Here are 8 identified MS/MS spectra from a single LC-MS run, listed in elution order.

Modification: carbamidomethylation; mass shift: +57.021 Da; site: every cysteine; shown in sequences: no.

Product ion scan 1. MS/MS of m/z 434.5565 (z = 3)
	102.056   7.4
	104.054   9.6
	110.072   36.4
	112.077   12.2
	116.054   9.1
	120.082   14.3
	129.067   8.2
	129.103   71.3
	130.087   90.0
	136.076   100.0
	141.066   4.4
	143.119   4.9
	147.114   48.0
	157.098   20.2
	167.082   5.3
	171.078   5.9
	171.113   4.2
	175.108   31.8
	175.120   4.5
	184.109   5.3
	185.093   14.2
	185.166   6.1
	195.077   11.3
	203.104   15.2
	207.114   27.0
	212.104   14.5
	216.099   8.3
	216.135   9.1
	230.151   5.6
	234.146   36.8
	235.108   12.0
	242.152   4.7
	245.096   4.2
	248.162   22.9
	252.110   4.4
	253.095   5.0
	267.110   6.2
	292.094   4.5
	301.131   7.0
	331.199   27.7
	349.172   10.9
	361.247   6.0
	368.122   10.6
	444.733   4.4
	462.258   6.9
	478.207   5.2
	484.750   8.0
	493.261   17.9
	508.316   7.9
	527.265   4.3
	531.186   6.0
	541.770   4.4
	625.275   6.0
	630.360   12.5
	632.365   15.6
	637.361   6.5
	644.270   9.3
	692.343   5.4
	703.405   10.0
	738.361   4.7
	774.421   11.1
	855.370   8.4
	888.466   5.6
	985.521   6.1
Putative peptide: TTNPNHEFLTK [0.99]
Modifications: none
Theoretical neutral mass: 1300.6412 Da
Peak labels: 102.056 (immonium E), 110.072 (immonium H), 120.082 (immonium F), 129.103 (y1-H2O), 130.087 (y1-NH3), 147.114 (y1), 175.108 (a2), 185.093 (b2-H2O), 203.104 (b2), 230.151 (y2-H2O), 248.162 (y2), 361.247 (y3), 444.733 (y7++), 478.207 (int PNHE), 484.750 (y8-NH3++), 493.261 (y8++), 508.316 (y4), 527.265 (int HEFL), 541.770 (y9-NH3++), 625.275 (int PNHEF), 637.361 (y5), 738.361 (int PNHEFL), 774.421 (y6), 888.466 (y7), 985.521 (y8)
Probably co-isolated: YAAVIDSK (2+), giving 234.146 (y2), 235.108 (b2), 349.172 (y3), 462.258 (y4), 632.365 (y6), 703.405 (y7)

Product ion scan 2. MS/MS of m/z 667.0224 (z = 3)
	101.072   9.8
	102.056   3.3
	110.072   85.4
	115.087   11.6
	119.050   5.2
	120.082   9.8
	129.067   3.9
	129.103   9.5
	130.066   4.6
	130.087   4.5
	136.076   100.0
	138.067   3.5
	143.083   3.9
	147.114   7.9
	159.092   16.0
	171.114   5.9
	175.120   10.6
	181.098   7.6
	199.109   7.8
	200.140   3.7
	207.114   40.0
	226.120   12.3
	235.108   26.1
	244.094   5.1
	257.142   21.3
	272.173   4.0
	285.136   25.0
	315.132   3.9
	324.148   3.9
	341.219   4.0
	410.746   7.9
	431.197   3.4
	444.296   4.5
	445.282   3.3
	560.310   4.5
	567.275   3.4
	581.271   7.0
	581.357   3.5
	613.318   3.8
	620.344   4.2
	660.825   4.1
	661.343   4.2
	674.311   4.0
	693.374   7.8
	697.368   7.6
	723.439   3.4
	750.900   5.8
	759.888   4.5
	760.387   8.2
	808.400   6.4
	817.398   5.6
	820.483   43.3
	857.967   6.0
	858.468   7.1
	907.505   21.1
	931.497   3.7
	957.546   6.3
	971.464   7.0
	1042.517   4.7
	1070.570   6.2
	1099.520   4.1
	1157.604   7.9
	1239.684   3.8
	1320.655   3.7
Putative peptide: HFTINFGPQHPAAHGVLR [0.99]
Modifications: none
Theoretical neutral mass: 1998.0336 Da
Peak labels: 101.072 (immonium Q), 110.072 (immonium H), 120.082 (immonium F), 175.120 (y1), 257.142 (a2), 285.136 (b2), 410.746 (y8++), 444.296 (y4), 581.357 (y5), 613.318 (b5), 620.344 (y12++), 661.343 (parent-NH3+++), 723.439 (y7), 750.900 (y14++), 760.387 (b6), 817.398 (b7), 820.483 (y8), 857.967 (y16++), 858.468 (y16++ M+1), 931.497 (y17++), 957.546 (y9), 1042.517 (b9), 1239.684 (y12)

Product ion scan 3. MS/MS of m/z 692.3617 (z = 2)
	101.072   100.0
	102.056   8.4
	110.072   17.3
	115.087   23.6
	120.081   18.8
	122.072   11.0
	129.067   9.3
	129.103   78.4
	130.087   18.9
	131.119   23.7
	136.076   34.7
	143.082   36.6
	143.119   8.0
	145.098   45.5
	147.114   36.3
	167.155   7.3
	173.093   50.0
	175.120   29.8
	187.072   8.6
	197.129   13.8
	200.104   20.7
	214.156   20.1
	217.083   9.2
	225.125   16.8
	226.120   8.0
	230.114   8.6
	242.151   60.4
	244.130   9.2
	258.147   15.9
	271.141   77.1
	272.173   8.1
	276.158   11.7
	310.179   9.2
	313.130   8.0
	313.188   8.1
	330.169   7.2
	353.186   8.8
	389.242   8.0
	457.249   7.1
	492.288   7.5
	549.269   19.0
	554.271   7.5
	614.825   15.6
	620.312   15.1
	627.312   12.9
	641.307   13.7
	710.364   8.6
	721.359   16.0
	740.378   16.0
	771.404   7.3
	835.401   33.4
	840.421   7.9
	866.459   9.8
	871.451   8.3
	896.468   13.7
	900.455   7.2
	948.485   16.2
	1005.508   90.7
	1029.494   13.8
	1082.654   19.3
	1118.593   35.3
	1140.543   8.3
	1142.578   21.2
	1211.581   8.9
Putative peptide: IQIEEAKDFYK [0.99]
Modifications: none
Theoretical neutral mass: 1382.7082 Da
Peak labels: 101.072 (immonium Q), 102.056 (immonium E), 120.081 (immonium F), 129.103 (y1-H2O), 130.087 (y1-NH3), 136.076 (immonium Y), 147.114 (y1), 214.156 (a2), 225.125 (b2-NH3), 242.151 (b2), 310.179 (y2), 457.249 (y3), 554.271 (y4-H2O), 627.312 (y10-NH3++), 771.404 (y6), 900.455 (y7), 1029.494 (y8), 1142.578 (y9)

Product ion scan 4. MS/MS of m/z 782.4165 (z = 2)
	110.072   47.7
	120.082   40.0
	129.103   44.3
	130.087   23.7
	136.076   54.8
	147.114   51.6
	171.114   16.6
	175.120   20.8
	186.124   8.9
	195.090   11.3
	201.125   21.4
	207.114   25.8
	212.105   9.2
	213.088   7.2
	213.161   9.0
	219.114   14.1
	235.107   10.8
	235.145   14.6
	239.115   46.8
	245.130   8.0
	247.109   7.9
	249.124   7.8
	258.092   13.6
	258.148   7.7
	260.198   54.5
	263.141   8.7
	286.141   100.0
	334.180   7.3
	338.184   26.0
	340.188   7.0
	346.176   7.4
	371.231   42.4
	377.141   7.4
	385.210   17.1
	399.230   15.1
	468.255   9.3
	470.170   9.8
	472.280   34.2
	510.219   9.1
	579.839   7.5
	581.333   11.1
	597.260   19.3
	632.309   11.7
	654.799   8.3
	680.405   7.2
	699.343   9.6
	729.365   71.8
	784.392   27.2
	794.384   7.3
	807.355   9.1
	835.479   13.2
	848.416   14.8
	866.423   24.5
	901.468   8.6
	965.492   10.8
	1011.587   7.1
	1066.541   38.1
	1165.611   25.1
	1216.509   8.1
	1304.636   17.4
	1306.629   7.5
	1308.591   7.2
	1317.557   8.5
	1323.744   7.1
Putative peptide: LGDIVTVHPCPDIK [0.99]
Modifications: only the fixed ones
Theoretical neutral mass: 1562.8127 Da
Peak labels: 110.072 (immonium H), 129.103 (y1-H2O), 130.087 (y1-NH3), 147.114 (y1), 171.114 (b2), 201.125 (int VT), 213.088 (int PD), 213.161 (int IV), 258.092 (int PC), 258.148 (a3), 260.198 (y2), 286.141 (b3), 338.184 (int TVH), 371.231 (a4), 385.210 (int GDIV), 399.230 (b4), 470.170 (int PCPD), 472.280 (y4), 581.333 (b6-H2O), 632.309 (y5), 680.405 (b7-H2O), 729.365 (y6), 835.479 (b8), 848.416 (y7-H2O), 866.423 (y7), 965.492 (y8), 1066.541 (y9), 1165.611 (y10), 1304.636 (b12)

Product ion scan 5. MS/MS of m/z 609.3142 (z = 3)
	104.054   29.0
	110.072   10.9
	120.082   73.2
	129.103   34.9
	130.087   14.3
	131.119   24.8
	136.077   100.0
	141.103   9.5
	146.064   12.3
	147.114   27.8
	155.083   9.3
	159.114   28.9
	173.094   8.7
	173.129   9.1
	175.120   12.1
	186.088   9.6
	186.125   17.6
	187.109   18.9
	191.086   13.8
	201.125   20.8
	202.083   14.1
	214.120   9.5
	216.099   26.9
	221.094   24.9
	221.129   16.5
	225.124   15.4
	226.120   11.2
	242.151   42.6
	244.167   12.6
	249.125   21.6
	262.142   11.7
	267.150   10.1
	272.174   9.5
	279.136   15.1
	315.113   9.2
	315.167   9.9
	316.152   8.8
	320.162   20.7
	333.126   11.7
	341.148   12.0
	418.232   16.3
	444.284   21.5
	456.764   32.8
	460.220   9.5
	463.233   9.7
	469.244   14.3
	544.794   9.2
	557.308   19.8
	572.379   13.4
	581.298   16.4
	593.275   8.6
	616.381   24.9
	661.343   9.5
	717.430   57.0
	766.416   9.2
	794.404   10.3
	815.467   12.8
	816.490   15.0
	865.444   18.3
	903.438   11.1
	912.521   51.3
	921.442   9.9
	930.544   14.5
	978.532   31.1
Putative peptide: MSNVTFAYPGADKPSLK [0.90]
Modifications: none
Theoretical neutral mass: 1824.9080 Da
Peak labels: 104.054 (immonium M), 120.082 (immonium F), 129.103 (y1-H2O), 130.087 (y1-NH3), 136.077 (immonium Y), 147.114 (y1), 191.086 (a2), 226.120 (int PGA), 315.113 (b3-H2O), 315.167 (int NVT), 320.162 (int TFA), 333.126 (b3), 341.148 (int PGAD), 444.284 (y4), 456.764 (y9++), 469.244 (int PGADK), 572.379 (y5), 815.467 (y8), 912.521 (y9)

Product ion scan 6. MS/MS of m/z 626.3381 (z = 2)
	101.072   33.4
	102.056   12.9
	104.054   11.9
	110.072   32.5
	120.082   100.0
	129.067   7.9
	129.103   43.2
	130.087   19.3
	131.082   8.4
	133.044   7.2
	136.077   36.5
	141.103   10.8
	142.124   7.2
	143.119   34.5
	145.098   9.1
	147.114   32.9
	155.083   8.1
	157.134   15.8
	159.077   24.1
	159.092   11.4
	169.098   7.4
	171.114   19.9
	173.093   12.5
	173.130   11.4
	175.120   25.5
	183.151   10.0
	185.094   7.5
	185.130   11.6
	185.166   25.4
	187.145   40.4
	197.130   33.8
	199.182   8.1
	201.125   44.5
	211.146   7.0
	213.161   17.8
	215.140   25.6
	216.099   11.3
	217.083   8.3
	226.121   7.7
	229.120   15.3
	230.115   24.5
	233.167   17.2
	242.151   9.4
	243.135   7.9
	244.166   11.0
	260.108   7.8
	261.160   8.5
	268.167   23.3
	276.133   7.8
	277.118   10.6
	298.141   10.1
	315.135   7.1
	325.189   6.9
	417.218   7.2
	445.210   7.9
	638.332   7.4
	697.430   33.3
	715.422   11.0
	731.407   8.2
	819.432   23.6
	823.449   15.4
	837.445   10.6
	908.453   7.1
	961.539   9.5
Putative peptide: ITAFPAEFVEK [0.90]
Modifications: none
Theoretical neutral mass: 1250.6547 Da
Peak labels: 102.056 (immonium E), 120.082 (immonium F), 129.103 (y1-H2O), 130.087 (y1-NH3), 147.114 (y1), 187.145 (a2), 197.130 (b2-H2O), 215.140 (b2), 268.167 (b3-H2O), 298.141 (int PAE), 445.210 (int FPAE), 819.432 (y7)

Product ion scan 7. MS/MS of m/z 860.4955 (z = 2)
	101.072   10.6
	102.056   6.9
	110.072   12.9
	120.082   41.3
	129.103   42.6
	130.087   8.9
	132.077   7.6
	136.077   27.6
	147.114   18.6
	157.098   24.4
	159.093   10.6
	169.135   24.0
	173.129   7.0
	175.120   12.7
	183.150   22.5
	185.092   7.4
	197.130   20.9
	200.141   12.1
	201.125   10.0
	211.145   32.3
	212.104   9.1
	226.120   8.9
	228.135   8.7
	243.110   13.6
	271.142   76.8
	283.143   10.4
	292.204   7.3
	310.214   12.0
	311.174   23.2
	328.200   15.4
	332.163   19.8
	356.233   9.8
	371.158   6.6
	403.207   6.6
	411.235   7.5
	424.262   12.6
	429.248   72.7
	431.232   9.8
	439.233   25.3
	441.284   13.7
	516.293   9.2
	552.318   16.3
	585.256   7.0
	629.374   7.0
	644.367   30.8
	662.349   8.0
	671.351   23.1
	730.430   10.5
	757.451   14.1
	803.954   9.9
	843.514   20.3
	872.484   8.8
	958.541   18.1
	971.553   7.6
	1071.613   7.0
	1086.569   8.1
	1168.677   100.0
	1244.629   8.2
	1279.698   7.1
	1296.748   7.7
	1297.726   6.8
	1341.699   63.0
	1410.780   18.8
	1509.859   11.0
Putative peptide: IPVNQPIDLTLLNNR [0.99]
Modifications: none
Theoretical neutral mass: 1718.9679 Da
Peak labels: 101.072 (immonium Q), 175.120 (y1), 183.150 (a2), 211.145 (b2), 292.204 (b3-H2O), 310.214 (b3), 311.174 (int PVN), 403.207 (y3), 424.262 (b4), 439.233 (int PVNQ), 516.293 (y4), 552.318 (b5), 629.374 (y5), 730.430 (y6), 803.954 (y14++), 843.514 (y7), 958.541 (y8), 1071.613 (y9), 1168.677 (y10), 1279.698 (y11-NH3), 1296.748 (y11), 1410.780 (y12), 1509.859 (y13)

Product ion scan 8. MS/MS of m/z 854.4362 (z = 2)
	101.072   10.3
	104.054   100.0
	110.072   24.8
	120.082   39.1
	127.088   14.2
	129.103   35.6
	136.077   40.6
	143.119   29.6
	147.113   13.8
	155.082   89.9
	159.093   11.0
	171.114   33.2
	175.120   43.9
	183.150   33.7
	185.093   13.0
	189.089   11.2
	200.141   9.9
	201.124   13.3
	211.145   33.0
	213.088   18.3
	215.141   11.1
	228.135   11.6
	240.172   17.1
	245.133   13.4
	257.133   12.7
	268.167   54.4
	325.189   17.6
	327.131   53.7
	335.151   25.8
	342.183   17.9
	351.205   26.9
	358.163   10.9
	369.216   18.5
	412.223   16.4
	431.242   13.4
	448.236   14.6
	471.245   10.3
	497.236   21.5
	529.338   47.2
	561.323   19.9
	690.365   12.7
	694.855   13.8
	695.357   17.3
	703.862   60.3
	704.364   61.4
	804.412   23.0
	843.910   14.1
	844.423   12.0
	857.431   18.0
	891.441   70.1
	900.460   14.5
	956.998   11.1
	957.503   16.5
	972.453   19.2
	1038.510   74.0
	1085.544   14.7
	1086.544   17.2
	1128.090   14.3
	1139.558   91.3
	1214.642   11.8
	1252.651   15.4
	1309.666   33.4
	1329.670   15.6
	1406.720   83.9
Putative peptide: GLMPGLTFSNELICR [0.99]
Modifications: only the fixed ones
Theoretical neutral mass: 1706.8484 Da
Peak labels: 104.054 (immonium M), 120.082 (immonium F), 127.088 (int PG-CO), 143.119 (a2), 155.082 (int PG), 171.114 (b2), 175.120 (y1), 215.141 (int LT), 245.133 (int LM), 268.167 (int PGL), 335.151 (y2), 369.216 (int PGLT), 448.236 (y3), 561.323 (y4), 690.365 (y5), 694.855 (y12-H2O++), 695.357 (y12-H2O++ M+1), 703.862 (y12++), 704.364 (y12++ M+1), 804.412 (y6), 891.441 (y7), 1038.510 (y8), 1139.558 (y9), 1252.651 (y10), 1309.666 (y11), 1406.720 (y12)

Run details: Sampled organism(s): Candida albicans. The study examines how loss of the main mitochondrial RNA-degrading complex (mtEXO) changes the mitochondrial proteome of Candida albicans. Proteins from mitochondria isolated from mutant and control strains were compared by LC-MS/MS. Recorded for this sample: material: isolated mitochondria; extract: FASP trypsin digest. The enzyme used for digestion was trypsin. The instrument was LTQ Orbitrap Elite, and the fragmentation method was HCD.